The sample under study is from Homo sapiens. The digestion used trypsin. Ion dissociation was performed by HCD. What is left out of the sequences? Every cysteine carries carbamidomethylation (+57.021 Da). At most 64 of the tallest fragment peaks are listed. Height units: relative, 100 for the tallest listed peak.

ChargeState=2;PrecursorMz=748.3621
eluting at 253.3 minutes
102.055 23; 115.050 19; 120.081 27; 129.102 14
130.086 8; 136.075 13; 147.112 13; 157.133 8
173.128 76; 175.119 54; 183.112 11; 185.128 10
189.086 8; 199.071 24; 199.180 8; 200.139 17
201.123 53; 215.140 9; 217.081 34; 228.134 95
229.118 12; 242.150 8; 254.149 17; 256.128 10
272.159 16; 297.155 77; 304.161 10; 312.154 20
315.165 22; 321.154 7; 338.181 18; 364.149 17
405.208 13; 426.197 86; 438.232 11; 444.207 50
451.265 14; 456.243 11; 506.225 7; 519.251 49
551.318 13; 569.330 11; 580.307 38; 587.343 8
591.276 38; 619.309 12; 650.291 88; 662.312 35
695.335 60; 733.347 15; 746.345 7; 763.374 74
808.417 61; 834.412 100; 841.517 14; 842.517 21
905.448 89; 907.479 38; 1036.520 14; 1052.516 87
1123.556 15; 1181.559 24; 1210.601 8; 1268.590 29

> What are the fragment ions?
102.055,imm E
115.050,b(1)
120.081,imm F
157.133,AL-CO internal
173.128,LS-CO internal
175.119,y(1)
183.112,LS-H2O internal
185.128,AL internal
189.086,SE-CO internal
199.071,SE-H2O internal
200.139,a(2)
201.123,LS internal
217.081,SE internal
228.134,b(2)
297.155,b(3)-H2O
304.161,y(2)
315.165,b(3)
364.149,SEF internal
405.208,y(3)
426.197,b(4)-H2O
444.207,b(4)
519.251,y(4)
591.276,b(5)
650.291,y(5)
662.312,b(6)
733.347,b(7)
746.345,y(6)-NH3
763.374,y(6)
834.412,y(7)
905.448,y(8)
1052.516,y(9)
1181.559,y(10)
1268.590,y(11)

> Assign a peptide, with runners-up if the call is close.
(+43.01)-ALSEFAALMNTER
Chance of being right: 99%
Other possibilities: none in contention

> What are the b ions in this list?
b1, b2, b3, b4, b5, b6 and b7.